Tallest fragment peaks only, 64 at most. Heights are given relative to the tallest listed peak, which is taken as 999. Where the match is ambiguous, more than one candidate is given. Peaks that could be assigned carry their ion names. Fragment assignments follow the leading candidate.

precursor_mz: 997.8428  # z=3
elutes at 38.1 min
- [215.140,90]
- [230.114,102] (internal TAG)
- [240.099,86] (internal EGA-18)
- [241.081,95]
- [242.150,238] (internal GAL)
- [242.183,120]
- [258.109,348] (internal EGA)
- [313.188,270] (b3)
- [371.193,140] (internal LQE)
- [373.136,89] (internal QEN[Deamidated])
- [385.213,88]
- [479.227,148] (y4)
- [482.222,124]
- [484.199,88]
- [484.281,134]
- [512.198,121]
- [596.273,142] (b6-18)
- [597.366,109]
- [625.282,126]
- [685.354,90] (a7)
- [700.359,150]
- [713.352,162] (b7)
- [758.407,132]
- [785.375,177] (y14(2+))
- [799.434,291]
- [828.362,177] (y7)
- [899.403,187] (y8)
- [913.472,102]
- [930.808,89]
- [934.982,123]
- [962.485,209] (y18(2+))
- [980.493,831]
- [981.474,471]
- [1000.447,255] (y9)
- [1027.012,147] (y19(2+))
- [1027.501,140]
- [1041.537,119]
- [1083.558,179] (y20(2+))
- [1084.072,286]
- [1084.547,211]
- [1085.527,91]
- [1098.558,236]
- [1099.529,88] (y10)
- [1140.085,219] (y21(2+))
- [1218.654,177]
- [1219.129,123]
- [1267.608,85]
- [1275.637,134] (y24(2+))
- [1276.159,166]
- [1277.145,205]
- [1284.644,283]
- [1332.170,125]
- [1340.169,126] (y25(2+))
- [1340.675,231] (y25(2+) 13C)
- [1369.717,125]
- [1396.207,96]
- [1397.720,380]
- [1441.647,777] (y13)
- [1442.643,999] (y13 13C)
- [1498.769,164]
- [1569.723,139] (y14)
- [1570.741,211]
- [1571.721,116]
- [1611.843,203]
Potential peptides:
1) ALQEN[Deamidated]GVLLEGALLKPNMVTAGYEC[Carbamidomethyl]TAK (fairly high, 85%)
PTMs: deamidation on N5 and carbamidomethylation on C25 | Molecular formula: C130H215N33O43S2 | Theoretical neutral mass: 2990.5093 Da | Precursor error: -0.9 ppm | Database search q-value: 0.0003 | Residues the ladder does not order: A1-Q3, N5-V7, G11-L14, P16-M18, G22-E24, C25-K28

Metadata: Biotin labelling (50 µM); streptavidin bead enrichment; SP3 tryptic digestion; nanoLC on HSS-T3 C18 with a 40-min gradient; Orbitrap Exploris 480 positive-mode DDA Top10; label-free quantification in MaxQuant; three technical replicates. Recorded for this sample: organism: Plasmodium falciparum; strain: NF54; extract: streptavidin pull-down of biotinylated proteins; method: nanoLC-MS/MS Orbitrap Exploris 480 DDA positive mode. For digestion, trypsin was used. Fragmentation type: HCD.